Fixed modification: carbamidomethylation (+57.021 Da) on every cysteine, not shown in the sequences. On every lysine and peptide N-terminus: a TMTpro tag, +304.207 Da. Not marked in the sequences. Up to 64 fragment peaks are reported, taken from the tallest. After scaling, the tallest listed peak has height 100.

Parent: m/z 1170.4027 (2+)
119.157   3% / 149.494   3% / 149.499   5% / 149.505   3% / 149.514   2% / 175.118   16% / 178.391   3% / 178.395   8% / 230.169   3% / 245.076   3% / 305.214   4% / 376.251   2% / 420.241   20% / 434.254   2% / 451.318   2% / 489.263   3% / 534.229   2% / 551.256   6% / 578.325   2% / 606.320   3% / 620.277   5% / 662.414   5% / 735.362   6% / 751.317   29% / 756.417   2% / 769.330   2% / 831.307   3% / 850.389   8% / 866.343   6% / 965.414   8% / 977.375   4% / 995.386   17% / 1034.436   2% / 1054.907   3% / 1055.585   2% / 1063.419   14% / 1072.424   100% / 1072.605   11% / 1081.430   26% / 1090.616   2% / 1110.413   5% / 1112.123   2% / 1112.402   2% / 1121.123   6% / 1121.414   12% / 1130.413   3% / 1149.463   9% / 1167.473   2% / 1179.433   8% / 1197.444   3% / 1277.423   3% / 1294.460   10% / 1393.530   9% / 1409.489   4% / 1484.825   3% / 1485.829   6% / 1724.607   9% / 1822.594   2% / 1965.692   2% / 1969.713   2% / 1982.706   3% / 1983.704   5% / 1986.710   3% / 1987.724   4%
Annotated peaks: 175.118 y1 | 551.256 y4 | 420.241 b1 | 606.320 b2 | 735.362 b3 | 850.389 b4 | 965.414 b5 | 534.229 y4-NH3 | 620.277 y5-H3PO4 | 751.317 y6-H3PO4 | 866.343 y7-H3PO4 | 995.386 y8-H3PO4 | 1110.413 y9-H3PO4 | 1277.423 y10-H3PO4 | 1822.594 y14-H3PO4 | 1034.436 b6-H3PO4 | 1149.463 b7-H3PO4 | 1393.530 b9-H3PO4 | 578.325 a2 | 1121.414 precursor-H3PO4²⁺ | 305.214 tag ion
Suggested sequence: DWEDDS[+79.9663]DEDMS[+79.9663]NFDR 99%
Chemical formula: C83[13C]7H129N21[15N]2O44P2S
Calculated mass: 2338.7935 Da
Cleavages seen: 7 of 14
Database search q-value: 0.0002
Neutral mass: 2338.791 Da
Stretches of unproven order: S6-S11, N12-D14

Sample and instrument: Species: Homo sapiens. Urea lysis, reduction/alkylation, LysC/trypsin digestion, TMTpro-18plex labelling, Fe-NTA phosphopeptide enrichment (mini-phos), StageTip desalting; nanoLC on Accucore C18 column, Orbitrap Fusion Lumos with FAIMSpro, high-resolution MS2. The sample: extract: phosphopeptide enrichment (Fe-NTA). The digest was prepared with trypsin. The peptide ions were fragmented by HCD; the mass spectrometer was Orbitrap Fusion Lumos.